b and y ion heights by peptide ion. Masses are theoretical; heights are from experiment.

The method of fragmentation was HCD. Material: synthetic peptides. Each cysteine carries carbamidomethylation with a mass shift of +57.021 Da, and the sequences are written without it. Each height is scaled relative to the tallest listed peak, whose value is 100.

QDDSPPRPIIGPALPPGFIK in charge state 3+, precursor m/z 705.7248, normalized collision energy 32
147.1128=8.0% <y1>
244.0928=7.0% <b2>
260.1969=6.0% <y2>
329.6998=9.0% <y6++>
359.1198=3.0% <b3>
407.2653=3.0% <y3>
446.1518=3.0% <b4>
464.2867=3.0% <y4>
470.2867=8.0% <y9++>
498.7975=1.0% <y10++>
561.3395=14.0% <y5>
658.3923=100.0% <y6>
660.4079=8.0% <y13++>
672.8489=2.0% <b13++>
771.4763=11.0% <y7>
786.9849=11.0% <y15++>
826.4437=2.0% <b16++>
835.5112=28.0% <y16++>
842.5134=5.0% <y8>
879.0273=13.0% <y17++>
936.5407=9.0% <y18++>
939.5662=9.0% <y9>
994.0542=7.0% <y19++>
996.5877=15.0% <y10>
1109.6718=1.0% <y11>
1119.5793=3.0% <b10>
1176.6007=4.0% <b11>
1319.8086=2.0% <y13>
1344.6907=1.0% <b13>

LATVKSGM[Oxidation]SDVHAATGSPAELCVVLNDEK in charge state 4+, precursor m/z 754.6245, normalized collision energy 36
147.1128=22.0% <y1>
185.1284=24.0% <b2>
276.1554=35.0% <y2>
286.1761=33.0% <b3>
385.2445=9.0% <b4>
391.1823=30.0% <y3>
505.2253=68.0% <y4>
513.3395=6.0% <b5>
576.2858=3.0% <b18+++>
600.3715=7.0% <b6>
618.3093=89.0% <y5>
621.8110=25.0% <b12++>
637.6474=3.0% <y18+++>
657.3295=29.0% <b13++>
692.8481=23.0% <b14++>
693.8503=8.0% <y12++>
717.3777=100.0% <y6>
743.3719=13.0% <b15++>
765.8771=4.0% <y14++>
771.8827=15.0% <b16++>
815.3987=66.0% <b17++>
816.4462=73.0% <y7>
863.9250=5.0% <b18++>
899.4436=30.0% <b19++>
955.9675=3.0% <y18++>
963.9649=32.0% <b20++>
976.4768=49.0% <y8>
1006.4874=10.0% <b10>
1020.5070=5.0% <b21++>
1089.5609=10.0% <y9>
1105.5558=8.0% <b11>
1106.5311=6.0% <y21++>
1218.6035=6.0% <y10>
1242.6147=6.0% <b12>
1313.6519=4.0% <b13>
1384.6890=4.0% <b14>
1542.7581=3.0% <b16>

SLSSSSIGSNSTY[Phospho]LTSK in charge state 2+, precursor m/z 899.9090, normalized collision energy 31
147.1128=1.0% <y1>
201.1234=23.0% <b2>
234.1448=7.0% <y2>
288.1554=8.0% <b3>
335.1925=13.0% <y3>
375.1874=4.0% <b4>
448.2766=14.0% <y4>
462.2195=2.0% <b5>
549.2515=2.0% <b6>
625.7869=3.0% <y11++>
662.3356=1.0% <b7>
669.3029=1.0% <y12++>
691.3062=9.0% <y5>
792.3539=8.0% <y6>
879.3859=13.0% <y7>
993.4289=16.0% <y8>
1080.4609=24.0% <y9>
1137.4824=100.0% <y10>
1250.5664=20.0% <y11>
1337.5985=17.0% <y12>
1424.6305=9.0% <y13>
1511.6625=3.0% <y14>
1598.6946=4.0% <y15>

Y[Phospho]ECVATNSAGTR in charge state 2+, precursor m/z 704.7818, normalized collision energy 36
175.1190=8.0% <y1>
276.1666=1.0% <y2>
333.1881=8.0% <y3>
373.0795=28.0% <b2>
404.2252=7.0% <y4>
491.2572=11.0% <y5>
533.1102=35.0% <b3>
605.3002=17.0% <y6>
632.1786=1.0% <b4>
706.3478=40.0% <y7>
777.3849=100.0% <y8>
876.4534=31.0% <y9>
1036.4840=22.0% <y10>

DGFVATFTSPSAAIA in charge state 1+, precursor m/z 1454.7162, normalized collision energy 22
490.2296=8.0% <b5>
529.2980=100.0% <y6>
616.3301=44.0% <y7>
717.3777=26.0% <y8>
738.3457=24.0% <b7>
839.3934=29.0% <b8>
864.4462=21.0% <y9>
926.4254=72.0% <b9>
965.4938=19.0% <y10>
1036.5310=12.0% <y11>
1181.5474=35.0% <b12>
1252.5845=68.0% <b13>
1365.6685=73.0% <b14>

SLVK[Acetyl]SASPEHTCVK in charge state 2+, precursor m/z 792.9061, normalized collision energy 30
147.1128=5.0% <y1>
201.1234=40.0% <b2>
246.1812=4.0% <y2>
300.1918=15.0% <b3>
406.2119=8.0% <y3>
470.2973=18.0% <b4>
507.2596=12.0% <y4>
557.3293=6.0% <b5>
558.2611=2.0% <y10++>
628.3665=2.0% <b6>
643.3139=47.0% <y11++>
644.3185=16.0% <y5>
692.8481=40.0% <y12++>
715.3985=5.0% <b7>
749.3901=4.0% <y13++>
773.3610=5.0% <y6>
870.4138=59.0% <y7>
957.4459=45.0% <y8>
1028.4829=39.0% <y9>
1078.5527=2.0% <b10>
1115.5150=100.0% <y10>
1179.6005=2.0% <b11>
1285.6205=42.0% <y11>
1339.6311=5.0% <b12>
1384.6890=8.0% <y12>
1438.6995=4.0% <b13>

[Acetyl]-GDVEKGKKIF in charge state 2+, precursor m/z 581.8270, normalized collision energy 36
166.0863=35.0% <y1>
215.0663=33.0% <b2>
279.1703=34.0% <y2>
286.1397=78.0% <b5++>
314.1347=89.0% <b3>
360.7420=6.0% <y6++>
407.2653=19.0% <y3>
425.2633=15.0% <y7++>
442.7455=64.0% <b8++>
443.1772=18.0% <b4>
474.7975=18.0% <y8++>
499.2875=100.0% <b9++>
532.3110=2.0% <y9++>
535.3602=8.0% <y4>
592.3817=20.0% <y5>
628.2937=19.0% <b6>
720.4767=32.0% <y6>
756.3887=28.0% <b7>
849.5193=18.0% <y7>
884.4836=27.0% <b8>
948.5877=2.0% <y8>
997.5677=6.0% <b9>

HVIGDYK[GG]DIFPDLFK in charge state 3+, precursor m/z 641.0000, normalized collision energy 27
147.1128=10.0% <y1>
237.1346=45.0% <b2>
294.1812=13.0% <y2>
310.1761=2.0% <y5++>
350.2187=14.0% <b3>
383.7103=2.0% <y6++>
407.2653=14.0% <y3>
440.2524=1.0% <y7++>
464.2378=23.0% <b7++>
521.7513=34.0% <b8++>
522.2671=49.0% <b5>
578.2933=17.0% <b9++>
618.8348=15.0% <y9++>
619.3450=100.0% <y5>
651.8275=13.0% <b10++>
685.3304=36.0% <b6>
700.3665=14.0% <y10++>
757.8799=7.0% <y11++>
766.4134=96.0% <y6>
786.3907=6.0% <y12++>
814.4094=6.0% <b13++>
842.9327=18.0% <y13++>
879.4974=41.0% <y7>
887.9436=2.0% <b14++>
892.4669=5.0% <y14++>
927.4683=9.0% <b7>
994.5244=89.0% <y8>
1042.4952=10.0% <b8>
1155.5793=4.0% <b9>
1236.6624=2.0% <y9>
1302.6477=3.0% <b10>

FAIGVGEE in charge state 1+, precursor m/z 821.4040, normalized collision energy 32
148.0604=55.0% <y1>
219.1128=81.0% <b2>
277.1030=10.0% <y2>
332.1969=26.0% <b3>
334.1245=61.0% <y3>
389.2183=100.0% <b4>
433.1929=35.0% <y4>
488.2867=17.0% <b5>
490.2144=38.0% <y5>
603.2985=48.0% <y6>

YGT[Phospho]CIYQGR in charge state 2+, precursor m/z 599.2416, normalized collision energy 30
175.1190=14.0% <y1>
221.0921=18.0% <b2>
232.1404=22.0% <y2>
360.1990=26.0% <y3>
398.6922=8.0% <y6++>
402.1061=15.0% <b3>
523.2623=100.0% <y4>
636.3464=50.0% <y5>
796.3770=58.0% <y6>
1034.4125=8.0% <y8>

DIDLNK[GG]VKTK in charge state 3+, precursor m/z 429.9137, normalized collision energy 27
147.1128=8.0% <y1>
229.1183=15.0% <b2>
248.1605=10.0% <y2>
344.1452=4.0% <b3>
376.2554=6.0% <y3>
416.2560=14.0% <y6++>
472.7980=17.0% <y7++>
475.3239=6.0% <y4>
530.3115=100.0% <y8++>
586.8535=4.0% <y9++>
717.4617=6.0% <y5>
831.5047=12.0% <y6>